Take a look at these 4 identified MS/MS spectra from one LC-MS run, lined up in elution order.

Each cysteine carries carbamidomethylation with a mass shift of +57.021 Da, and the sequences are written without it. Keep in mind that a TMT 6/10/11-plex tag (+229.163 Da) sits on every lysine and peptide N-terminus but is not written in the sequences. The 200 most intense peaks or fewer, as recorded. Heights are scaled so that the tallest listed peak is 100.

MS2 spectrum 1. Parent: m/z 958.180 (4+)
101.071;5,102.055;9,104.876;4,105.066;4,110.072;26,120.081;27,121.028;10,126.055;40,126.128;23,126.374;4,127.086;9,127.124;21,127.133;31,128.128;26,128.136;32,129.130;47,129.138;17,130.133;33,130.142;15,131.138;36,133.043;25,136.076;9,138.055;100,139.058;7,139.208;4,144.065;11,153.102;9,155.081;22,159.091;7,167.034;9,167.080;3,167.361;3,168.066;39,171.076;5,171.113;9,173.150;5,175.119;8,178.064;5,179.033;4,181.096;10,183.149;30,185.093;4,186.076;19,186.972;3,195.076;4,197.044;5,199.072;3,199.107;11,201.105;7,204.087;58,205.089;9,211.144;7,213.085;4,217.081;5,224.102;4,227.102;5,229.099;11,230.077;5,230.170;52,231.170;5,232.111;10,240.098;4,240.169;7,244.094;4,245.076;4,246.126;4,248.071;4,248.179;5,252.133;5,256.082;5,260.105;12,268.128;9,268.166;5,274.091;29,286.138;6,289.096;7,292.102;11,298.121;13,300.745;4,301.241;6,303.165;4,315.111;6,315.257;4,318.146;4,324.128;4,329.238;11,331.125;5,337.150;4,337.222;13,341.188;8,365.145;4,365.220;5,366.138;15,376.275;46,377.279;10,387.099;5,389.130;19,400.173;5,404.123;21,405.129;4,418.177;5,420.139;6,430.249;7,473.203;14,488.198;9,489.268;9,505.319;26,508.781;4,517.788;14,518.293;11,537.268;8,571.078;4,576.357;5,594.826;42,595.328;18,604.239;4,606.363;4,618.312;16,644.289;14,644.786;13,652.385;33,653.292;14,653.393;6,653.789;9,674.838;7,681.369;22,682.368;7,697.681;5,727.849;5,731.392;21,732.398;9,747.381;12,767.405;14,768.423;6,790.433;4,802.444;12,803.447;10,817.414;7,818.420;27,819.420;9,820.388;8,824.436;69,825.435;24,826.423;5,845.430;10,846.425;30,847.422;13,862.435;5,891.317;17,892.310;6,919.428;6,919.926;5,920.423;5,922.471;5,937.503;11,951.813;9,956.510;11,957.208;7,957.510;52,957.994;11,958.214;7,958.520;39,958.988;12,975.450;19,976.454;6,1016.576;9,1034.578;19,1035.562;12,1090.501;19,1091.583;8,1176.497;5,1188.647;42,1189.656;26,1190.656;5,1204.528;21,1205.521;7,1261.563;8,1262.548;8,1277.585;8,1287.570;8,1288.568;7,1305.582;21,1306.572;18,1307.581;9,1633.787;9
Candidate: VCELDEN(+0.98)NTPMCVCQDPTSCPGPIGDFEK isolated at M+1 90%
Calculated mass: 3827.6863 Da; Species: Canis lupus; Observed mass: 3828.691 Da (M+1 peak)
Fragment annotation:
101.071	imm Q
102.055	imm E
120.081	imm F
126.128	reporter ion
127.124	reporter ion
127.133	reporter ion
128.128	reporter ion
128.136	reporter ion
129.130	reporter ion
129.138	reporter ion
130.133	reporter ion
130.142	reporter ion
131.138	reporter ion
133.043	imm C(cam)
230.170	whole tag
252.133	internal-PGP
268.128	internal-PTS-18
268.166	internal-GPI
286.138	internal-PTS
301.241	a1
315.111	internal-CPG
329.238	b1
331.125	internal-N(+0.98)NT
365.220	internal-PGPI
376.275	y1
377.279	y1 iso1
389.130	internal-PMC
404.123	internal-CQD
405.129	internal-CQD iso1
420.139	internal-CVC
488.198	internal-PMCV
489.268	b2
505.319	y2
508.781	y7-18^2
517.788	y7^2
518.293	y7^2 iso1
537.268	internal-PGPIGD
594.826	y9^2
595.328	y9^2 iso1
618.312	b3
652.385	y3
653.393	y3 iso1
674.838	y10^2
731.392	b4
732.398	b4 iso1
767.405	y4
817.414	y13^2
818.420	a5
819.420	a5 iso1
824.436	y5
825.435	y5 iso1
846.425	b5
847.422	b5 iso1
937.503	y6
975.450	b6
976.454	b6 iso1
1016.576	y7-18
1034.578	y7
1090.501	b7
1091.583	y8
1188.647	y9
1189.656	y9 iso1
1190.656	y9 iso2
1204.528	b8
1262.548	y20^2
1277.585	a9
1287.570	b9-18
1288.568	b9-18 iso1
1305.582	b9
1633.787	y13

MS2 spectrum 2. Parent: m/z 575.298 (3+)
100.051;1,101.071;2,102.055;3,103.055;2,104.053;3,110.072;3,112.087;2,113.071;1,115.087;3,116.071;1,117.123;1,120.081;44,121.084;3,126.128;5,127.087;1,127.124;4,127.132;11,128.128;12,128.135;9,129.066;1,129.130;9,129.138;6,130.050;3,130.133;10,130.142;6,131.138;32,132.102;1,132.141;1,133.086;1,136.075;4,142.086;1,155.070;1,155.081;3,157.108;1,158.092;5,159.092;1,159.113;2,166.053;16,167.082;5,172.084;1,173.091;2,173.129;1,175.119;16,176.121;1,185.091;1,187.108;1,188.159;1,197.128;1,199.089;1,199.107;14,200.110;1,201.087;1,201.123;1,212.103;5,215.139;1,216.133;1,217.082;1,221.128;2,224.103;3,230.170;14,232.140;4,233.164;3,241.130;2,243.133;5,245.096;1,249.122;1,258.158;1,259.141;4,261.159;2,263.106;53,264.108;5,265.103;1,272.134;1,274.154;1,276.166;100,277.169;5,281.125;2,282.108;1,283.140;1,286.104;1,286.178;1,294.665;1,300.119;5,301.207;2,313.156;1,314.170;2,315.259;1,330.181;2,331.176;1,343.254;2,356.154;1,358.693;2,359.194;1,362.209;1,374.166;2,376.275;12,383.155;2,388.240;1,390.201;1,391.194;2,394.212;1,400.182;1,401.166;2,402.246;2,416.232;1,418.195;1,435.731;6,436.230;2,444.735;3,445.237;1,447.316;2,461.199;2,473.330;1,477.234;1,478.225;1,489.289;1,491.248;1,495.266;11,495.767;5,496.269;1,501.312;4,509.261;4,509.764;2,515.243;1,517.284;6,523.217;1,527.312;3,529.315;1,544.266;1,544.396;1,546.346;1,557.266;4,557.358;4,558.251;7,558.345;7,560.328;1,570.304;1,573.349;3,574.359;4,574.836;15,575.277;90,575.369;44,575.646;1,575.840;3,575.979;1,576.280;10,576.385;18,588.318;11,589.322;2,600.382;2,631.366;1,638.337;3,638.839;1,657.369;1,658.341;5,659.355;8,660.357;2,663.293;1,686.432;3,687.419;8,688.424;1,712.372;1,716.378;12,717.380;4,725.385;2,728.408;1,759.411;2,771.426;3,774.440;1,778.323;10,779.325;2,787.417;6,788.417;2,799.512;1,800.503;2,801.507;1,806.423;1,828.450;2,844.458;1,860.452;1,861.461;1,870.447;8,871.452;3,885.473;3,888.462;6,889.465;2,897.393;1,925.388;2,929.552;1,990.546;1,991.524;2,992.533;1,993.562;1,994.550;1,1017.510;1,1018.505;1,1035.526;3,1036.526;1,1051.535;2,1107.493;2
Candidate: GTEAAGATFLEAIPM(+15.99) 95%
Calculated mass: 1722.8701 Da; Observed mass: 1722.872 Da
Fragment annotation:
102.055	imm E
104.053	imm M
120.081	imm F
121.084	imm F iso1
126.128	reporter ion
127.124	reporter ion
127.132	reporter ion
128.128	reporter ion
128.135	reporter ion
129.130	reporter ion
129.138	reporter ion
130.133	reporter ion
130.142	reporter ion
131.138	reporter ion
132.141	reporter ion iso1
166.053	y1
199.107	y2-64
200.110	y2-64 iso1
230.170	whole tag
245.096	y2-18
263.106	y2
264.108	y2 iso1
314.170	internal-LEA
362.209	internal-TFL
388.240	b2
390.201	internal-FLE
489.289	a3
491.248	internal-TFLE
517.284	b3
570.304	b4-18
588.318	b4
589.322	b4 iso1
659.355	b5
660.357	b5 iso1
716.378	b6
717.380	b6 iso1
787.417	b7
788.417	b7 iso1
870.447	b8-18
871.452	b8-18 iso1
888.462	b8
889.465	b8 iso1
1017.510	b9-18
1018.505	b9-18 iso1
1035.526	b9
1036.526	b9 iso1

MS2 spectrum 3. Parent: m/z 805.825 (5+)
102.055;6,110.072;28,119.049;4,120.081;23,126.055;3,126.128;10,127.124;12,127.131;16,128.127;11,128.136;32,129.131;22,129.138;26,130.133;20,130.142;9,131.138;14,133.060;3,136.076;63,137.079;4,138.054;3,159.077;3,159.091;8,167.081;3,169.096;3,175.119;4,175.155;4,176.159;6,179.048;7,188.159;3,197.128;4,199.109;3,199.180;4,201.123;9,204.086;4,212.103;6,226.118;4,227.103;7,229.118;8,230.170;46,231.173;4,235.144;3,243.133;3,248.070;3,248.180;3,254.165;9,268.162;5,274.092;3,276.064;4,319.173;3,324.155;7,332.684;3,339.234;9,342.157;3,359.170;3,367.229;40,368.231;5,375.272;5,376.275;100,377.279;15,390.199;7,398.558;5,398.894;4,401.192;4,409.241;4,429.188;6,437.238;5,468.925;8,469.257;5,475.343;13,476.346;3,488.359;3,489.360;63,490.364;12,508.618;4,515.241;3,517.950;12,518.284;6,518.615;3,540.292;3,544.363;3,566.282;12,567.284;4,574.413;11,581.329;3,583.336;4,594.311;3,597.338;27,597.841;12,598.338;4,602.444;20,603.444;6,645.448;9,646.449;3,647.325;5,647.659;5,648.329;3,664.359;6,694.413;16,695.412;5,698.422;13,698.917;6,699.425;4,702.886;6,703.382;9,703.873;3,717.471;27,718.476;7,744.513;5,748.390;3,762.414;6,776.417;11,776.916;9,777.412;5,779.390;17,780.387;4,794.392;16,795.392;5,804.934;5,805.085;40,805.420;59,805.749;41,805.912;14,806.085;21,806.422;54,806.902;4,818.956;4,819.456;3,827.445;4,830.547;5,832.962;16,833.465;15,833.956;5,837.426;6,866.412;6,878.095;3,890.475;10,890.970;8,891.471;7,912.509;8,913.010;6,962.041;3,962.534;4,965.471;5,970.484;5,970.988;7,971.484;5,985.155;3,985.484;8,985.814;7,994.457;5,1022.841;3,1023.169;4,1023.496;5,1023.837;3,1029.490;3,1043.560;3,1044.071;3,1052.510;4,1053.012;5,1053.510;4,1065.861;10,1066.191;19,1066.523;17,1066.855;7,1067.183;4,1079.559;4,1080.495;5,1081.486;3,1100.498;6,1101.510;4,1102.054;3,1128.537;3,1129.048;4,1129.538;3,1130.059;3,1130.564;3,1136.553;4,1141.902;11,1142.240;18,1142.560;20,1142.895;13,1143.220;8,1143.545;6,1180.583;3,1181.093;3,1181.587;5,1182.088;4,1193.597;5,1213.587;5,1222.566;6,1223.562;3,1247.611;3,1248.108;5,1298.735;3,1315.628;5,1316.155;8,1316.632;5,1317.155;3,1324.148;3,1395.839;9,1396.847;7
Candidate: HPAEN(+0.98)GKPNFLN(+0.98)CYVSGFHPPEIEIDLLK 98%
Calculated mass: 4024.1013 Da; Species: Canis lupus; Observed mass: 4024.089 Da
Fragment annotation:
102.055	imm E
110.072	imm H
120.081	imm F
126.128	reporter ion
127.124	reporter ion
127.131	reporter ion
128.127	reporter ion
128.136	reporter ion
129.131	reporter ion
129.138	reporter ion
130.133	reporter ion
130.142	reporter ion
131.138	reporter ion
136.076	imm Y
137.079	imm Y iso1
169.096	internal-PA
199.109	internal-PE-28
201.123	internal-LN(+0.98)-28
212.103	internal-PN
227.103	internal-PE
229.118	internal-LN(+0.98)
230.170	whole tag
231.173	whole tag iso1
243.133	internal-EI
248.070	internal-N(+0.98)C-28
268.162	b3^2
276.064	internal-N(+0.98)C
324.155	internal-PPE
332.684	b4^2
339.234	a1
342.157	internal-GFH
359.170	internal-PNF
367.229	b1
368.231	b1 iso1
376.275	y1
377.279	y1 iso1
390.199	b5^2
398.558	b7^3
398.894	b7^3 iso1
429.188	internal-SGFH
437.238	internal-PPEI
468.925	b9^3
469.257	b9^3 iso1
489.360	y2
490.364	y2 iso1
517.950	b10^3
518.284	b10^3 iso1
518.615	b10^3 iso2
566.282	internal-PPEIE
567.284	internal-PPEIE iso1
597.338	b7^2
597.841	b7^2 iso1
598.338	b7^2 iso2
602.444	y3
603.444	y3 iso1
647.325	b13^3
647.659	b13^3 iso1
664.359	b4
698.422	y10^2
702.886	b9^2
703.382	b9^2 iso1
717.471	y4
718.476	y4 iso1
776.417	b10^2
776.916	b10^2 iso1
777.412	b10^2 iso2
779.390	b5
780.387	b5 iso1
827.445	internal-PAEN(+0.98)GK
830.547	y5
832.962	b11^2
833.465	b11^2 iso1
890.475	b12^2
890.970	b12^2 iso1
891.471	b12^2 iso2
912.509	y14^2
913.010	y14^2 iso1
962.041	y15^2
962.534	y15^2 iso1
970.484	b13^2
970.988	b13^2 iso1
971.484	b13^2 iso2
985.155	b22^3
985.484	b22^3 iso1
985.814	b22^3 iso2
1022.841	b23^3
1023.169	b23^3 iso1
1023.496	b23^3 iso2
1023.837	b23^3 iso3
1043.560	y16^2
1044.071	y16^2 iso1
1065.861	b24^3
1066.191	b24^3 iso1
1066.523	b24^3 iso2
1066.855	b24^3 iso3
1136.553	b16-17^2
1141.902	b26^3
1142.240	b26^3 iso1
1315.628	b19^2
1395.839	y10
1396.847	y10 iso1

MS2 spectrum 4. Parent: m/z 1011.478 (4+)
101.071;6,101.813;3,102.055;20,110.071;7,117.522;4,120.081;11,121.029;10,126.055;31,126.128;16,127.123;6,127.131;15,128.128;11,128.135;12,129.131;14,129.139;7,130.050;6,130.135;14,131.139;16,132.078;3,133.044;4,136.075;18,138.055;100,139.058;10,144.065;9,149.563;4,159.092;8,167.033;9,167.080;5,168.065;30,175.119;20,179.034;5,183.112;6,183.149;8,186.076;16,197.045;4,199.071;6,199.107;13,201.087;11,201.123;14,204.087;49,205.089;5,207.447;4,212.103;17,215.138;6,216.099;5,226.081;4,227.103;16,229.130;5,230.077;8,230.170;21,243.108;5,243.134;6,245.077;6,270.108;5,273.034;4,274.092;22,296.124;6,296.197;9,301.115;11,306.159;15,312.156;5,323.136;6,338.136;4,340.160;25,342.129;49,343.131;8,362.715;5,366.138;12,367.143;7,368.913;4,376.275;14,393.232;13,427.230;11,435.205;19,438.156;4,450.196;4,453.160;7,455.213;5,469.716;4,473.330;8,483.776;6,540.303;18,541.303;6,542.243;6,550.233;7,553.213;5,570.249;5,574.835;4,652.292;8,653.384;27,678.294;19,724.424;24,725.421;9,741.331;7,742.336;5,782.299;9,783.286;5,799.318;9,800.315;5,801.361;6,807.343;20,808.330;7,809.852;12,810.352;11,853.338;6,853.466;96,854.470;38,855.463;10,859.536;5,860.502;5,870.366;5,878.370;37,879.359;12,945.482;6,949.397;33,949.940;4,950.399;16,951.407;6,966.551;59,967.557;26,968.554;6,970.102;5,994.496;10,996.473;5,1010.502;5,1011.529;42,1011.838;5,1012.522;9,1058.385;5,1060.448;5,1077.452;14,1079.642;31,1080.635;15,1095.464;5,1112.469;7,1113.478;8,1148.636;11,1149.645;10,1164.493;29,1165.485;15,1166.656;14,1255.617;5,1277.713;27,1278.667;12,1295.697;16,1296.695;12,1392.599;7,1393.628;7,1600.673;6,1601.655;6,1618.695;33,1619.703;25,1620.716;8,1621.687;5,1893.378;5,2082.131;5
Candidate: YFLAELLSEP(+15.99)NQTENDALEPEDLSQAAEQDEMR isolated at M+2 98%
Calculated mass: 4039.8684 Da; Species: Canis lupus; Observed mass: 4041.883 Da (M+2 peak)
Fragment annotation:
101.071	imm Q
102.055	imm E
120.081	imm F
126.128	reporter ion
127.123	reporter ion
127.131	reporter ion
128.128	reporter ion
128.135	reporter ion
129.131	reporter ion
129.139	reporter ion
130.135	reporter ion
131.139	reporter ion
136.075	imm Y
175.119	y1
183.112	internal-LS-18
199.107	internal-EP-28
201.087	internal-AE
201.123	internal-LS
215.138	internal-EL-28
216.099	internal-SQ
227.103	internal-EP
230.077	internal-ND
230.170	whole tag
243.108	internal-NQ
243.134	internal-EL
245.077	internal-ED
301.115	internal-NDA
306.159	y2
342.129	internal-PED
343.131	internal-PED iso1
393.232	b1
435.205	y3
455.213	internal-PEDL
540.303	b2
541.303	b2 iso1
542.243	internal-PEDLS
550.233	y4
653.384	b3
678.294	y5
724.424	b4
725.421	b4 iso1
807.343	y6
809.852	y14^2
810.352	y14^2 iso1
853.466	b5
854.470	b5 iso1
878.370	y7
949.397	y8
950.399	y8 iso1
951.407	y8 iso2
966.551	b6
967.557	b6 iso1
968.554	b6 iso2
1060.448	y9-17
1077.452	y9
1079.642	b7
1148.636	b8-18
1149.645	b8-18 iso1
1164.493	y10
1166.656	b8
1277.713	b9-18
1295.697	b9
1296.695	b9 iso1
1392.599	y12
1600.673	y14-18
1601.655	y14-17
1618.695	y14
1619.703	y14 iso1
1620.716	y14 iso2

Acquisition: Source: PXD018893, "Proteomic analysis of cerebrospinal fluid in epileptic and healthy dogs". Material from Canis lupus familiaris was analysed. Conditions of this sample: material: cerebrospinal fluid. Proteolysis: trypsin. Instrument used: Q Exactive Plus.